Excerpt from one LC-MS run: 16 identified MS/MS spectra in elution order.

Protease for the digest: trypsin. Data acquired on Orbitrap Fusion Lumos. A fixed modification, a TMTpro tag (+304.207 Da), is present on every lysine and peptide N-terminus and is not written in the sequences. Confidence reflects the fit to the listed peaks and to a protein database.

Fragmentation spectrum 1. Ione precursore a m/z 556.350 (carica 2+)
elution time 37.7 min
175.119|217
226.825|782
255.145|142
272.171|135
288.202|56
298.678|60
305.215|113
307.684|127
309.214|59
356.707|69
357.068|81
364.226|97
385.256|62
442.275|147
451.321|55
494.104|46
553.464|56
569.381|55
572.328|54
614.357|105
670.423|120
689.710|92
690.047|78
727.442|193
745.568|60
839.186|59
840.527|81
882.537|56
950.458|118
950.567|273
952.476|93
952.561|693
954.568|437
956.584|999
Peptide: HTAIIPR (99%)
Modifications: only the fixed ones
Share of listed intensity explained: 25%
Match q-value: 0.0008
Matched peaks:
  175.119 y(1)
  727.442 b(4)
  442.275 b(1)
  255.145 y(2)-NH3
  272.171 y(2)
  670.423 y(6)
  305.215 intact tag
  614.357 b(3)
  364.226 b(4)(2+)
  840.527 b(5)
  385.256 y(3)
  569.381 y(5)

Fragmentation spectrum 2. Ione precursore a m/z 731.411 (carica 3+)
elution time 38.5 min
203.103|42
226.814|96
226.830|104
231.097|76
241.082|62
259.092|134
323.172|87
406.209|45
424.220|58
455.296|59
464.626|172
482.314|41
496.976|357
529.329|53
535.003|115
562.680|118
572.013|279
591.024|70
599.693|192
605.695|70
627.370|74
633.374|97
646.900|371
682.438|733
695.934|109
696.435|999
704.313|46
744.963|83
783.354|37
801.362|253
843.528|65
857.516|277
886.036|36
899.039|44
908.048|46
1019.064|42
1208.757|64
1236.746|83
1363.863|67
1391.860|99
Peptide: RKPSGTGVPPQTTEE (90%)
Modifications: only the fixed ones
Share of listed intensity explained: 46%
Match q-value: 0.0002
Matched peaks:
  696.435 b(8)(2+)
  646.900 b(7)(2+)
  857.516 b(11)(2+)
  801.362 y(7)
  259.092 y(2)-H2O
  1391.860 b(8)
  323.172 internal PPQ
  744.963 b(9)(2+)
  231.097 internal TE
  1363.863 a(8)
  424.220 internal PPQT
  704.313 y(6)
  908.048 b(12)(2+)
  899.039 b(12)-H2O(2+)
  203.103 internal TT
  783.354 y(7)-H2O

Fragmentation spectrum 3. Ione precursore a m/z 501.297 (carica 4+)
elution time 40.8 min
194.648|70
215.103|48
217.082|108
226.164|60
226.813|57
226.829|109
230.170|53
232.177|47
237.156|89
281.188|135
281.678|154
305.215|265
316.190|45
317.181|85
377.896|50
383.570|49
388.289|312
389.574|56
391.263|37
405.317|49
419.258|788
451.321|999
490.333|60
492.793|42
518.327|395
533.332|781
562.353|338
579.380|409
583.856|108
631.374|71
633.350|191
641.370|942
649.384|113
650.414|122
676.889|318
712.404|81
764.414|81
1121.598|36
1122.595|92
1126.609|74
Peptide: NVDKTDAAQK (99%)
Modifications: only the fixed ones
Share of listed intensity explained: 82%
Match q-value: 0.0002
Matched peaks:
  451.321 y(1)
  641.370 b(6)(2+)
  419.258 b(1)
  533.332 b(4)(2+)
  579.380 y(2)
  518.327 b(2)
  562.353 y(2)-NH3
  676.889 b(7)(2+)
  305.215 intact tag
  633.350 b(3)
  281.678 y(2)-NH3(2+)
  650.414 y(3)
  649.384 internal DKT
  217.082 internal TD
  583.856 b(5)(2+)
  712.404 b(8)(2+)
  764.414 internal DKTD
  631.374 internal DKT-H2O
  490.333 a(2)
  226.164 y(1)(2+)
  215.103 internal VD
  391.263 a(1)

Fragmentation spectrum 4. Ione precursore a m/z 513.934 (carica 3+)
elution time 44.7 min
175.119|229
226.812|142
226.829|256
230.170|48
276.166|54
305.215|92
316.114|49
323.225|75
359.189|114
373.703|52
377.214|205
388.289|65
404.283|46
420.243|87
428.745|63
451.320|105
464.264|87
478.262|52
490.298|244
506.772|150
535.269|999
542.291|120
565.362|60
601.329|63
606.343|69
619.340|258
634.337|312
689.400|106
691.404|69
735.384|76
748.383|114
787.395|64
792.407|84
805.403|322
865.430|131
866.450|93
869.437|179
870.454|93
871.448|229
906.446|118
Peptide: DDVTGEELTTR (99%)
Modifications: only the fixed ones
Share of listed intensity explained: 60%
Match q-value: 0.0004
Matched peaks:
  535.269 b(2)
  805.403 y(7)
  634.337 b(3)
  619.340 y(5)
  490.298 y(4)
  175.119 y(1)
  377.214 y(3)
  906.446 y(8)
  748.383 y(6)
  305.215 intact tag
  420.243 b(1)
  792.407 b(5)
  735.384 b(4)
  606.343 a(3)
  787.395 y(7)-H2O
  601.329 y(5)-H2O
  276.166 y(2)
  316.114 internal GEE

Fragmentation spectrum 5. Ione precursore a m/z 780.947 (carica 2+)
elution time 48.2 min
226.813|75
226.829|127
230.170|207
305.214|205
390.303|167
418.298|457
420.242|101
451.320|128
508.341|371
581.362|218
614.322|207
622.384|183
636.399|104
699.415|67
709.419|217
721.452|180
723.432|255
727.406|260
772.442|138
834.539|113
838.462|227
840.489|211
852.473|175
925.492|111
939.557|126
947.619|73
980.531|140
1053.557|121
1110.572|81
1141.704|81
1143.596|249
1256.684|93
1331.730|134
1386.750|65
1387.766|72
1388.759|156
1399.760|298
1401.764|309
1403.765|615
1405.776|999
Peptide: LYQESQGK (99%)
Modifications: only the fixed ones
Share of listed intensity explained: 40%
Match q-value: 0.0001
Matched peaks:
  418.298 b(1)
  508.341 y(2)
  723.432 y(4)
  1143.596 y(7)
  838.462 b(4)
  581.362 b(2)
  709.419 b(3)
  305.214 intact tag
  852.473 y(5)
  390.303 a(1)
  980.531 y(6)
  451.320 y(1)
  1053.557 b(6)
  925.492 b(5)
  636.399 y(3)
  1110.572 b(7)

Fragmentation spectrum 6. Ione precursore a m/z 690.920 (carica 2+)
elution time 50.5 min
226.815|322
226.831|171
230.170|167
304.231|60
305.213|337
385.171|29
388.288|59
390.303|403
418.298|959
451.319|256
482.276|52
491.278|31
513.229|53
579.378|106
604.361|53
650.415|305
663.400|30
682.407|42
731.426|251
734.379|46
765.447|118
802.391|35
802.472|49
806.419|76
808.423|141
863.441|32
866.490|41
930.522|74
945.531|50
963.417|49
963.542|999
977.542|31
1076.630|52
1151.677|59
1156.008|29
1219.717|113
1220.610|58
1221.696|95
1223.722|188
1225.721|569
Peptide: LPTDAQK (99%)
Modifications: only the fixed ones
Share of listed intensity explained: 62%
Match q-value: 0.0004
Matched peaks:
  963.542 y(6)
  418.298 b(1)
  390.303 a(1)
  305.213 intact tag
  650.415 y(3)
  451.319 y(1)
  731.426 b(4)
  765.447 y(4)
  579.378 y(2)
  930.522 b(6)
  513.229 internal PTDAQ
  482.276 y(6)(2+)
  945.531 y(6)-H2O
  682.407 precursor-NH3(2+)
  866.490 y(5)
  385.171 internal PTDA

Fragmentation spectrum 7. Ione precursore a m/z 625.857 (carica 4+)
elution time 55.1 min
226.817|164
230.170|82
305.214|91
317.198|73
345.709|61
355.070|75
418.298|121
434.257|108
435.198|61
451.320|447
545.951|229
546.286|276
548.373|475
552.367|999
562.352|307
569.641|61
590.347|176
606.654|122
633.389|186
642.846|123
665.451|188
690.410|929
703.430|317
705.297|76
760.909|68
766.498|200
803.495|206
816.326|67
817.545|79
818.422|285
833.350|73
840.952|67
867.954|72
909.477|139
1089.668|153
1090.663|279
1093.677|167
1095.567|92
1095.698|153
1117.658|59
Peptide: ISGAGIQESHVHDVTITK (99%)
Modifications: only the fixed ones
Share of listed intensity explained: 63%
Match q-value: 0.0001
Matched peaks:
  552.367 y(2)
  690.410 b(5)
  451.320 y(1)
  562.352 b(3)
  818.422 b(13)(2+)
  546.286 b(13)(3+) iso1
  545.951 b(13)(3+)
  803.495 b(6)
  766.498 y(4)
  665.451 y(3)
  633.389 b(4)
  909.477 b(15)-H2O(2+)
  642.846 b(10)(2+)
  418.298 b(1)
  305.214 intact tag
  867.954 b(14)(2+)
  760.909 b(12)(2+)
  840.952 y(12)-NH3(2+)
  1117.658 y(7)

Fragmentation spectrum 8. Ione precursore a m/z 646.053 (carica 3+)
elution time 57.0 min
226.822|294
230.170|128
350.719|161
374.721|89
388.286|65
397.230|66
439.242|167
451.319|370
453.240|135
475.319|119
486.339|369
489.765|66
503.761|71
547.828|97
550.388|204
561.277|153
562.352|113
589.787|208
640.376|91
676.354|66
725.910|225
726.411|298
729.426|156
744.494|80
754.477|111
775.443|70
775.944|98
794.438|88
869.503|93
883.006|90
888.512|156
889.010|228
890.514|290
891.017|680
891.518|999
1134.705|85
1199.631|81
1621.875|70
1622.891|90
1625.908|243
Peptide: KENNLGADVVLR (90%)
Modifications: only the fixed ones
Share of listed intensity explained: 20%
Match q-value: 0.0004
Matched peaks:
  486.339 y(4)
  726.411 b(8)(2+) iso1
  725.910 b(8)(2+)
  729.426 y(7)
  775.944 b(9)(2+) iso1
  547.828 b(4)(2+)
  640.376 precursor-NH3(3+)
  1199.631 y(11)
  775.443 b(9)(2+)

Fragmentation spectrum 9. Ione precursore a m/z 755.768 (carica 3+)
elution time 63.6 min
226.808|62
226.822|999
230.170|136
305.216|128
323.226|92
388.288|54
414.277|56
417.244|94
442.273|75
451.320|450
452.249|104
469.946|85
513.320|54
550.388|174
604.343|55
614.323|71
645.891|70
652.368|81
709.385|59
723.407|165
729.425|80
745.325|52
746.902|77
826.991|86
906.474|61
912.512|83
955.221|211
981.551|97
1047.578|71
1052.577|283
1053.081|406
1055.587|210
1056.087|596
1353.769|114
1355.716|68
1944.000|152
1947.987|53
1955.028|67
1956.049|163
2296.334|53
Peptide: HGDFTIKEAQLLER (90%)
Modifications: only the fixed ones
Share of listed intensity explained: 11%
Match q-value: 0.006
Matched peaks:
  305.216 intact tag
  417.244 y(3)
  912.512 y(13)(2+)
  729.425 y(6)
  442.273 b(1)
  614.323 b(3)
  645.891 y(8)(2+)
  414.277 a(1)

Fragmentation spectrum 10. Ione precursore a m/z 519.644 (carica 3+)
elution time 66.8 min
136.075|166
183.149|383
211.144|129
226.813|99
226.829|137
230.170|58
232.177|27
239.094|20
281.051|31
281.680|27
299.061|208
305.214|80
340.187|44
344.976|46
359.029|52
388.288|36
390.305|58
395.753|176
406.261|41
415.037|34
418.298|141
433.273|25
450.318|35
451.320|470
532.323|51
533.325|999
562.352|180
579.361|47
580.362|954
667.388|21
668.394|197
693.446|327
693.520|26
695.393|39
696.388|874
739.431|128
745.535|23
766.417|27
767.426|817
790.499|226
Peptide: LDYAPIEK (99%)
Modifications: only the fixed ones
Share of listed intensity explained: 85%
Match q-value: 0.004
Matched peaks:
  533.325 b(2)
  580.362 y(2)
  696.388 b(3)
  767.426 b(4)
  451.320 y(1)
  183.149 internal PI-CO
  693.446 y(3)
  790.499 y(4)
  668.394 a(3)
  562.352 y(2)-H2O
  395.753 y(4)(2+)
  136.075 Y immonium
  418.298 b(1)
  211.144 internal PI
  739.431 a(4)
  305.214 intact tag
  390.305 a(1)
  340.187 internal PIE
  281.680 y(2)-H2O(2+)

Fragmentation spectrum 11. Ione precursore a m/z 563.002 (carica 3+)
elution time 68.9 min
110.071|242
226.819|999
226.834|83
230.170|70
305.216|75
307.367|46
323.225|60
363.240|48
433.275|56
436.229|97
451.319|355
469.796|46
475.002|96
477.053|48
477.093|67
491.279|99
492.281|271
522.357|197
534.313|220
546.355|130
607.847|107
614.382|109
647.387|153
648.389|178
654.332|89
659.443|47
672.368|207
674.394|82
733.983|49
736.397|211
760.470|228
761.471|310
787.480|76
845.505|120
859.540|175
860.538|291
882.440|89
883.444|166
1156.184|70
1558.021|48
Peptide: QILEGVEYK (90%)
Modifications: only the fixed ones
Share of listed intensity explained: 15%
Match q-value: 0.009
Matched peaks:
  451.319 y(1)
  546.355 b(2)
  845.505 b(5)
  614.382 y(2)
  305.216 intact tag
  433.275 b(1)
  659.443 b(3)

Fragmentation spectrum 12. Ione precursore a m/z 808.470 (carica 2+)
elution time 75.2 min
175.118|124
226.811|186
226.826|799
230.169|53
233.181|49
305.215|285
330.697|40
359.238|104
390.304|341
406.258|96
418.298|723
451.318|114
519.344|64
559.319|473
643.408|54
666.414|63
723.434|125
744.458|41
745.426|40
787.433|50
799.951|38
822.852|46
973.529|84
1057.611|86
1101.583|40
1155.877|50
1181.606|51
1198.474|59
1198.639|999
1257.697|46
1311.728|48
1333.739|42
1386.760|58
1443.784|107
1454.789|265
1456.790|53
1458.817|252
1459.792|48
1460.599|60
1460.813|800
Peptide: LPQSVLDAEIAR (99%)
Modifications: only the fixed ones
Share of listed intensity explained: 50%
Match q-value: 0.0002
Matched peaks:
  1198.639 y(11)
  418.298 b(1)
  559.319 y(5)
  390.304 a(1)
  305.215 intact tag
  175.118 y(1)
  359.238 y(3)
  1057.611 b(7)
  973.529 y(9)
  643.408 b(3)
  1181.606 y(11)-NH3
  787.433 y(7)
  1257.697 b(9)
  1101.583 y(10)
  799.951 precursor-NH3(2+)

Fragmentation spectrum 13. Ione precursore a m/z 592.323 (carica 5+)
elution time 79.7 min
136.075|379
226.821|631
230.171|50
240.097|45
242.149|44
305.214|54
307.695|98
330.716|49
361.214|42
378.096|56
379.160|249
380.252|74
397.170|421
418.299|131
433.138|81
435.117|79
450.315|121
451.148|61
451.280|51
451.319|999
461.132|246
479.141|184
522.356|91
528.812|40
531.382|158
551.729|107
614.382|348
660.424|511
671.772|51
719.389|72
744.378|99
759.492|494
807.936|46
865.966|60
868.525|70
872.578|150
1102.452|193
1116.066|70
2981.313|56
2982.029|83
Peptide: ILEVLQEPDNHHVSAEDLYK (90%)
Modifications: only the fixed ones
Share of listed intensity explained: 52%
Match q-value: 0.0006
Matched peaks:
  451.319 y(1)
  660.424 b(3)
  759.492 b(4)
  136.075 Y immonium
  614.382 y(2)
  531.382 b(2)
  872.578 b(5)
  418.299 b(1)
  744.378 b(17)(3+)
  307.695 y(2)(2+)
  1116.066 b(17)(2+)
  305.214 intact tag
  242.149 internal LQ

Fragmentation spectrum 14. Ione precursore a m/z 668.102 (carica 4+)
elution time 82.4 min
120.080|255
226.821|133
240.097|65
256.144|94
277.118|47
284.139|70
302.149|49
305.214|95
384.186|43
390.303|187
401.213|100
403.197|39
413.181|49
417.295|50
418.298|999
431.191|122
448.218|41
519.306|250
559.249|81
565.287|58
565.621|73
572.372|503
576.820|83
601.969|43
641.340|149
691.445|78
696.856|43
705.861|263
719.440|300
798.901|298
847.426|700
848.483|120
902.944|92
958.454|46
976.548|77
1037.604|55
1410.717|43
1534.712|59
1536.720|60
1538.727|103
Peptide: IPGFEQPWEEDFGKPER (99%)
Modifications: only the fixed ones
Share of listed intensity explained: 89%
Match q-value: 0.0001
Matched peaks:
  418.298 b(1)
  847.426 y(11)(2+)
  572.372 b(3)
  719.440 b(4)
  798.901 y(10)(2+)
  705.861 y(9)(2+)
  120.080 F immonium
  519.306 y(6)(2+)
  390.303 a(1)
  641.340 y(8)(2+)
  431.191 internal PGFE
  848.483 b(5)
  401.213 y(3)
  305.214 intact tag
  256.144 internal PW-CO
  902.944 y(12)-NH3(2+)
  576.820 y(7)(2+)
  559.249 internal PGFEQ
  691.445 a(4)
  976.548 b(6)
  565.621 y(11)(3+) iso1
  284.139 internal PW
  565.287 y(11)(3+)
  1037.604 y(6)
  302.149 internal PGF
  413.181 internal PWE
  277.118 internal FE
  696.856 y(9)-H2O(2+)
  384.186 y(3)-NH3
  1410.717 y(9)

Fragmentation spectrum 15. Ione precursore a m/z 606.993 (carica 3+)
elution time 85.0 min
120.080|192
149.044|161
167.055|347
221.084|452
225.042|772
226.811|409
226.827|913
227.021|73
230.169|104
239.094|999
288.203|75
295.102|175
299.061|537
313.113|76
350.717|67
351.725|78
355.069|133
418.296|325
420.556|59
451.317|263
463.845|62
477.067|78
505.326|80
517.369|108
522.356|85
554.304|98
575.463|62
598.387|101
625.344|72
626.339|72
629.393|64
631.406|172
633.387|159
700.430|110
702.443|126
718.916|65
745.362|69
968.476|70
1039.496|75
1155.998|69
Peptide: LSQFADDLAHELR (90%)
Modifications: only the fixed ones
Share of listed intensity explained: 14%
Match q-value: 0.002
Matched peaks:
  418.296 b(1)
  120.080 F immonium
  633.387 b(3)
  554.304 y(4)
  505.326 b(2)
  288.203 y(2)
  1039.496 y(9)
  625.344 y(5)
  968.476 y(8)

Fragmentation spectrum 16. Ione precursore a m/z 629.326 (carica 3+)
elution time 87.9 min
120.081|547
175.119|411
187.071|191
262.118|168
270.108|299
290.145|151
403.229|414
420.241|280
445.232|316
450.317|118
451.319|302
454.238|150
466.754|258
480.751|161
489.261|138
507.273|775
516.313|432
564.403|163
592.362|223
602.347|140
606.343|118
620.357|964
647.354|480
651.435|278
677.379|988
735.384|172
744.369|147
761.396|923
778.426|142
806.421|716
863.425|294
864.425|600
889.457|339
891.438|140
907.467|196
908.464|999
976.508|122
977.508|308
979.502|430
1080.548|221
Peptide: DSLGETAFNMLLDR (99%)
Modifications: only the fixed ones
Share of listed intensity explained: 74%
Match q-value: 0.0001
Matched peaks:
  908.464 y(7)
  677.379 b(4)
  620.357 b(3)
  761.396 y(6)
  507.273 b(2)
  806.421 b(5)
  120.081 F immonium
  647.354 y(5)
  516.313 y(4)
  979.502 y(8)
  403.229 y(3)
  175.119 y(1)
  889.457 b(6)-H2O
  420.241 b(1)
  592.362 a(3)
  1080.548 y(9)
  907.467 b(6)
  187.071 internal GE
  262.118 internal FN
  290.145 y(2)
  744.369 y(6)-NH3
  778.426 a(5)
  602.347 b(3)-H2O
  891.438 y(7)-NH3
  489.261 b(2)-H2O
Another precursor seems to contribute: TEAEELFLSLK/3 at m/z 630.04, with y(1) 451.319, y(2) 564.403, b(3) 606.343, y(3) 651.435, b(4) 735.384, b(5) 864.425, b(6) 977.508